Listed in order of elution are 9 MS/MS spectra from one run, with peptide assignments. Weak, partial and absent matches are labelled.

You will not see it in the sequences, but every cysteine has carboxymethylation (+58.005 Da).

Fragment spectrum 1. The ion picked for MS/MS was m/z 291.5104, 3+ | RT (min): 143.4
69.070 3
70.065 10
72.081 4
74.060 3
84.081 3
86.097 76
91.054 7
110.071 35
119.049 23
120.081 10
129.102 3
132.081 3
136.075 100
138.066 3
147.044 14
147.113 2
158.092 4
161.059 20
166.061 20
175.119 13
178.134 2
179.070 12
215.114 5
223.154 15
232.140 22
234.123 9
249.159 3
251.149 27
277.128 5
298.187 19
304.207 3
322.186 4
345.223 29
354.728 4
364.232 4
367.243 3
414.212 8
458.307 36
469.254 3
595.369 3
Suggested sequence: YIHILGR via the M+1 peak
Match confidence: near certain
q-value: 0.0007
Precursor neutral mass: 871.509 Da (M+1 peak)
Order not fixed by the main ion series: none
Assigned peaks:
ion	m/z
immonium L/I	86.097
immonium H	110.071
immonium Y	136.075
y1-NH3	158.092
y1	175.119
y2-NH3	215.114
internal IH-CO	223.154
y2	232.140
a2	249.159
internal IH	251.149
y5 2+	298.187
y3	345.223
y6 2+	354.728
internal IHI	364.232
b3	414.212
y4	458.307
y5	595.369

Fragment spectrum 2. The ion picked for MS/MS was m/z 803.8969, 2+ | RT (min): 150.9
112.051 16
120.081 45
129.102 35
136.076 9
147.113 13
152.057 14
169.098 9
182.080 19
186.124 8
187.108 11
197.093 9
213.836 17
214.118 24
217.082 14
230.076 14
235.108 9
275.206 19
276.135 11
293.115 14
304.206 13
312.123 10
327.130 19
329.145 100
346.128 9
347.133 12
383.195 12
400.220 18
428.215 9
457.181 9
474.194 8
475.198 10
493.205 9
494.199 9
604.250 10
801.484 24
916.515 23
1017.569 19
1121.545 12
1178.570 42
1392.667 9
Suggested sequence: VNDVCTN[Deamidated]GQDLIKK via the M+1 peak
Match confidence: likely
Precursor neutral mass: 1605.779 Da (M+1 peak)
Assigned peaks:
ion	m/z
y1-H2O	129.102
y1	147.113
a2	186.124
b2-NH3	197.093
b2	214.118
internal TN[Deamidated]	217.082
internal ND	230.076
y2	275.206
b3-NH3	312.123
b3	329.145
a4	400.220
b4	428.215
y7	801.484
y8	916.515
y9	1017.569
y10	1178.570
y12	1392.667

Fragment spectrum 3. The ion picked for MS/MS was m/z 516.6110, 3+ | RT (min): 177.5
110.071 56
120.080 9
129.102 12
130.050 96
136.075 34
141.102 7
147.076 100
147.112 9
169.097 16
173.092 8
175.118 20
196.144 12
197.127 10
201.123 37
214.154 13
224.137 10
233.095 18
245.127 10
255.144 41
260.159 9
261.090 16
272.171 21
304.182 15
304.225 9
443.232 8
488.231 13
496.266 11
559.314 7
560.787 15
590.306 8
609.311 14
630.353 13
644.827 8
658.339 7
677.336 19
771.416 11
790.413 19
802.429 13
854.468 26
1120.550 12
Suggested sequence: RLEAELAAHEPAIQ
Match confidence: very likely
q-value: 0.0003
Precursor neutral mass: 1546.811 Da
Cleavage: one end was not made by the enzyme
Order not fixed by the main ion series: R1-A8
Assigned peaks:
ion	m/z
immonium H	110.071
y1-NH3	130.050
internal PA-CO	141.102
y1	147.076
internal PA	169.097
y2	260.159
b9 2+	496.266
b10 2+	560.787
b11 2+	609.311
b12 2+	644.827
b8	854.468

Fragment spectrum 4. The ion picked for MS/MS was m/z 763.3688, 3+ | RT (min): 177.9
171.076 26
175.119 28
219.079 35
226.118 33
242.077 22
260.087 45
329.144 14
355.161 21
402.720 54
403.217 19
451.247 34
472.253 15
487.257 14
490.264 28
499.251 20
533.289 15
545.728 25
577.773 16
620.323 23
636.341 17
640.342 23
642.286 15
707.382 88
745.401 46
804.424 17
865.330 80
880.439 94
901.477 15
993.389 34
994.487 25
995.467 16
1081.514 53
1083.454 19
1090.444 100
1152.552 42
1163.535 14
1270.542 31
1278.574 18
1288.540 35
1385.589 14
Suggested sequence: SGLQHLAPPPPTPGAPCSESER via the M+2 peak
Match confidence: very likely
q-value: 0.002
Organism: Callithrix jacchus
Precursor neutral mass: 2287.085 Da (M+2 peak)
Order not fixed by the main ion series: S1-L6, P11-T12, G14-A15, P16-E21
Assigned peaks:
ion	m/z
y1	175.119
internal PGA	226.118
b8 2+	402.720
b9 2+	451.247
internal PPPPT	490.264
y10 2+	545.728
b6	636.341
b7	707.382
b8	804.424
y7	865.330
b9	901.477
y9	993.389
y10	1090.444
y12-H2O	1270.542
y12	1288.540
y13	1385.589

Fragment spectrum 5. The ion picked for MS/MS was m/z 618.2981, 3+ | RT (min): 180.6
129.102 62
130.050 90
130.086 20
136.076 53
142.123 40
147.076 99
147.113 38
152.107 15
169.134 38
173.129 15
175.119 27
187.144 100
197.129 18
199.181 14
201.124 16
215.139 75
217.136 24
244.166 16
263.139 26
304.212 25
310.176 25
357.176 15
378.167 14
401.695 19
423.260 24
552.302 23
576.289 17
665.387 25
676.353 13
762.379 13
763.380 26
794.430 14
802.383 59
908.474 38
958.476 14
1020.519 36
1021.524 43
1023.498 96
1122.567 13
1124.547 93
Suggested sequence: KHEALM[Oxidation]SDLSAYGSSIQ
Match confidence: toss-up
Precursor neutral mass: 1851.872 Da
Assigned peaks:
ion	m/z
y1-NH3	130.050
immonium Y	136.076
y1	147.076
b9-H2O	1023.498

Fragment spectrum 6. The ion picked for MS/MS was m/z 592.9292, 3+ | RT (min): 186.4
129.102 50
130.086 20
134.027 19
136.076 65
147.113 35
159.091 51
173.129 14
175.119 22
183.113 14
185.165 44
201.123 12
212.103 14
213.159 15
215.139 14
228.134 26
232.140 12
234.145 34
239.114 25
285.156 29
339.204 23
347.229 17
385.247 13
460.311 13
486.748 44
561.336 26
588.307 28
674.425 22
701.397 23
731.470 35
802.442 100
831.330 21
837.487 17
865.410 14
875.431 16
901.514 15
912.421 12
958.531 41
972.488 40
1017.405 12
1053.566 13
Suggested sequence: YPNAELAWCQEEHK via the M+1 peak
Match confidence: toss-up
Precursor neutral mass: 1775.766 Da (M+1 peak)
Assigned peaks:
ion	m/z
y1-H2O	129.102
y1-NH3	130.086
immonium Y	136.076
y1	147.113
immonium W	159.091
y6	831.330
y7	1017.405

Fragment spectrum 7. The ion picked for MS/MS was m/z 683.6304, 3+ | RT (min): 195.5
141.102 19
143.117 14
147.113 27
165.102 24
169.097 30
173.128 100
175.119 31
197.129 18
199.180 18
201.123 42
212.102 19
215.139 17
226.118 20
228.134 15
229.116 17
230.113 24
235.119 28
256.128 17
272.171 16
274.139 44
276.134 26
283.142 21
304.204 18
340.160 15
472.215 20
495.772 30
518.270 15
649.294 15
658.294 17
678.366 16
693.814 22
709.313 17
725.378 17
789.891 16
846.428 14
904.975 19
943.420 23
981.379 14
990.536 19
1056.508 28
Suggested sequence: HPHDIIDDIN[Deamidated]SGAVECPAS
Match confidence: likely
Precursor neutral mass: 2047.869 Da
Assigned peaks:
ion	m/z
internal GAV	228.134
b2	235.119
y3-H2O	256.128
y3	274.139
b8 2+	472.215
b12-H2O 2+	649.294
b12 2+	658.294
b13 2+	693.814
b8	943.420
b9	1056.508

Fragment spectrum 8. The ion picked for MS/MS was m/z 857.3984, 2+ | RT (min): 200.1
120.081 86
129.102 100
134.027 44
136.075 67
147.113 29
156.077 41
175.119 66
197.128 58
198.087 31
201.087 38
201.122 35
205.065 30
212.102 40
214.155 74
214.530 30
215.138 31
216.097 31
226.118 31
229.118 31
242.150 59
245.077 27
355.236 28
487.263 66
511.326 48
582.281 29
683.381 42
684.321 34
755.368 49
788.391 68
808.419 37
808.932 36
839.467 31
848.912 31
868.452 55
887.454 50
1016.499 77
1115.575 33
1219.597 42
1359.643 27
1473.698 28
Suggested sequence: ACAEQDGILASAEQLH
Match confidence: likely
Precursor neutral mass: 1712.782 Da
Assigned peaks:
ion	m/z
y1	156.077
a2	205.065
y6	684.321
y7	755.368
y8	868.452

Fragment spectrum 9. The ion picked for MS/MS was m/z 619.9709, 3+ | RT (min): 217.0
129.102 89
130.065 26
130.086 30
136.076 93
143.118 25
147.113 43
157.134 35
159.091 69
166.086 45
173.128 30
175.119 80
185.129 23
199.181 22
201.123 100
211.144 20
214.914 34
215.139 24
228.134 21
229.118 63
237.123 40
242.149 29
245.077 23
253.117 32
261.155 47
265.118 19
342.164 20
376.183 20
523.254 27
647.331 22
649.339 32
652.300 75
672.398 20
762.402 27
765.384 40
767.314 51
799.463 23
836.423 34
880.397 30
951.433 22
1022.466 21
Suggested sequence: GHTGIGELAAALN[Deamidated]EFDNK
Match confidence: toss-up
Not ruled out: GHTGIGELAAALNEFDN[Deamidated]K, long shot
Precursor neutral mass: 1856.891 Da
Assigned peaks under the best match:
ion	m/z
y1-H2O	129.102
y1-NH3	130.086
y1	147.113
internal GIG	228.134
y2	261.155
y3	376.183
b6	523.254
b7	652.300
b8	765.384
y6	767.314
b9	836.423
y7	880.397
y8	951.433
y9	1022.466

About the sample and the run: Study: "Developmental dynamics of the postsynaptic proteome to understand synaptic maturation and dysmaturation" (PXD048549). Species in the dataset: Callithrix jacchus and Mus musculus. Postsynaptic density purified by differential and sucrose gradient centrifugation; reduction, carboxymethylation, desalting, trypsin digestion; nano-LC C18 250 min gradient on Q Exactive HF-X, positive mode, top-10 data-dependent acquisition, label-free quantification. Sample details: health: normal; time: adult; extract: postsynaptic density fraction. Digestion enzyme: trypsin. Instrument: Q Exactive HF-X, HCD.